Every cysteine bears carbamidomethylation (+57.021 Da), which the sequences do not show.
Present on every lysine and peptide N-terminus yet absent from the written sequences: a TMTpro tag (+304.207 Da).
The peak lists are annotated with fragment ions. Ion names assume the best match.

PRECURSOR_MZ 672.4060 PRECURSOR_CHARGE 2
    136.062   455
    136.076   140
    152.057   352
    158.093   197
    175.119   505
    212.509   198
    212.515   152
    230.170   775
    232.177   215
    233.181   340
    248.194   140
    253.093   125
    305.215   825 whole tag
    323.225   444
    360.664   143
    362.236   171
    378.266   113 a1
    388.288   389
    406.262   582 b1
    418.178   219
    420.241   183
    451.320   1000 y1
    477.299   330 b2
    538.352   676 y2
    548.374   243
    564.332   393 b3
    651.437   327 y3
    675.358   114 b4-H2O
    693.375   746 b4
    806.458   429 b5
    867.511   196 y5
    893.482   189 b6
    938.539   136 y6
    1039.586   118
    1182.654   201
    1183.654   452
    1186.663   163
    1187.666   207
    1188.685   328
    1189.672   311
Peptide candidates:
- TASELSK [very high]
Modified residues: only the fixed ones; Chemical formula: C46[13C]14H104N10[15N]4O19; Calculated monoisotopic mass: 1342.7953 Da; Precursor error: +1.6 ppm; Observed mass: 1342.797 Da; Order taken from the database: none

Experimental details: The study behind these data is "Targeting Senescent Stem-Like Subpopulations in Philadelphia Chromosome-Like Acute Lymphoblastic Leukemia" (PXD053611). Sample origin: Mus musculus. Recorded for this sample: run type: fraction series; material: leukemia cells from xenograft; health: CRLF2-rearranged Ph-like B-cell acute lymphoblastic leukemia; treatment: ruxolitinib in vivo; extract: TiO2 phosphopeptide enrichment; mixed channels: ruxolitinib 0, 3, 7, 28, 56 days in two xenograft models; fraction: 13. Digest: trypsin. MS/MS on Q Exactive HF, fragmentation by HCD.